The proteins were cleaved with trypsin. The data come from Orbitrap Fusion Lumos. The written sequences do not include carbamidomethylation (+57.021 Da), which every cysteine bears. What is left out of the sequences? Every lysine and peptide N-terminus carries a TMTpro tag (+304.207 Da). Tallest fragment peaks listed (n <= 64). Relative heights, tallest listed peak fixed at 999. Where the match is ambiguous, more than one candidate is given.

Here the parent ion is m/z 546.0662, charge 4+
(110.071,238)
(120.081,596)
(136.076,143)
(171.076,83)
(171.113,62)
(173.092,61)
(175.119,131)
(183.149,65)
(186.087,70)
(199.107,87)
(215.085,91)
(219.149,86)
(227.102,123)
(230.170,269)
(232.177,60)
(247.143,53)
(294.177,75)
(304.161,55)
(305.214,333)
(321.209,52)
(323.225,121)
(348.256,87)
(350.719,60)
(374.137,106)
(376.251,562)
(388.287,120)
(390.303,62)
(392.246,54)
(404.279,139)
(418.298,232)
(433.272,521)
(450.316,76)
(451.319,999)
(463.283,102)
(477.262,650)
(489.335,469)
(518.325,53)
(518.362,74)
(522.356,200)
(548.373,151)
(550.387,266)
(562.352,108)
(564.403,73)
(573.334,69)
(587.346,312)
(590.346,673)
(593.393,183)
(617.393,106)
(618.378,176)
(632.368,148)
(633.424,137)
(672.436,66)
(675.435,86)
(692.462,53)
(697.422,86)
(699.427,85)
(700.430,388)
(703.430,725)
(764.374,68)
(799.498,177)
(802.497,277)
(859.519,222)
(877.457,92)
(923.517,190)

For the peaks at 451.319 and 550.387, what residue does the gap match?
The observed gap, 99.068, agrees with the residue mass of valine (V), 99.068.

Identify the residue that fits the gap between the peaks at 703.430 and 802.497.
With a residue mass of 99.068, valine (V) matches the gap of 99.067.

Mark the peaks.
305.21 intact tag
374.14 PEM[+15.9949] internal
451.32 y1
477.26 b2
550.39 y2
562.35 a3
590.35 b3
633.42 y3-CH4SO
675.44 a4
697.42 y3
703.43 b4
802.50 b5
859.52 y5-CH4SO
923.52 y5

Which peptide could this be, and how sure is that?
1. GDILVVATGQPEM[+15.9949]VK [confident]